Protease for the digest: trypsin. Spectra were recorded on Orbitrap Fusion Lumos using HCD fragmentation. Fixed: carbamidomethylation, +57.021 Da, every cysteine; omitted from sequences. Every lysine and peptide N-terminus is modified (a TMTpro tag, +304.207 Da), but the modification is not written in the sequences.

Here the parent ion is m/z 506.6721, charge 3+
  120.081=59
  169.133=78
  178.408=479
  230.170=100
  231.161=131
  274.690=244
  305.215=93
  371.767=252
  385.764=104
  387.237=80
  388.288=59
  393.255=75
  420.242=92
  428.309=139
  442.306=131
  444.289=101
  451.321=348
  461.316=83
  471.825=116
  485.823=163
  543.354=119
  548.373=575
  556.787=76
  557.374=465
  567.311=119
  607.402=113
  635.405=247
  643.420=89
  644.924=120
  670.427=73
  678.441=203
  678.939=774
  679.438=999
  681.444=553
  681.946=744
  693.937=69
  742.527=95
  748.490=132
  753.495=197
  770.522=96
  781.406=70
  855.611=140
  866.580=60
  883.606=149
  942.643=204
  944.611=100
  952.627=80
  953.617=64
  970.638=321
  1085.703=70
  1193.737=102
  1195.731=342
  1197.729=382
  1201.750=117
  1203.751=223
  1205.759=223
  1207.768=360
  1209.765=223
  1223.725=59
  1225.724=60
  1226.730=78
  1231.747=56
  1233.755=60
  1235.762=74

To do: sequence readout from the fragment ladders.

The precursor sits at m/z 506.6721 with charge 3+, so the neutral mass is 1516.994 Da.

y fragments, read from the C-terminus, starting with one water and one proton (19.018):
y1 451.321: +432.303 = K(+304.21)
y2 548.373: +97.052 = P
y3 635.405: +87.032 = S
y4 748.490: +113.085 = L/I
y6 944.611: +196.121 = a gap that fits P + V (order open)
The gap from the last y ion to the whole peptide (MH+) is 573.39, which corresponds to a gap that fits L/I + R, after taking off the terminal +304.21 (order open)

b series, N-terminal residue first, counted from a proton (1.007):
b1 461.316: +460.309 = R with the terminal +304.21
b? 770.522: +309.206 = a stretch that the mass alone does not identify
b? 883.606: +113.084 = L/I
b? 970.638: +87.032 = S
Subtract the last b ion from the whole peptide (MH+, less water): 529.35 = a gap that fits K(+304.21) + P (order open)

Joining the ladders at b 461.316 and y 944.611: 113.08 = L/I

What the steps support is RL[196.121 Da]LSPK; they leave the rest open. Mass does not tell L from I, so L stands for either.

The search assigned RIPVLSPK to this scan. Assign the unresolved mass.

196.121 Da is PV, whose residues add up to 196.121.
Its calculated mass is 1516.995 Da, and the precursor gives 1516.994.

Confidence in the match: high, 99%
Peak assignments: [(231.16, "b1++"), (274.69, "y2++"), (305.22, "tag ion"), (385.76, "b4++"), (442.31, "b5++"), (451.32, "y1"), (461.32, "b1"), (485.82, "b6++"), (548.37, "y2"), (557.37, "b2-NH3"), (635.41, "y3"), (742.53, "a4"), (748.49, "y4"), (753.50, "b4-NH3"), (770.52, "b4"), (855.61, "a5"), (866.58, "b5-NH3"), (883.61, "b5"), (942.64, "a6"), (944.61, "y6"), (952.63, "b6-H2O"), (953.62, "b6-NH3"), (970.64, "b6")]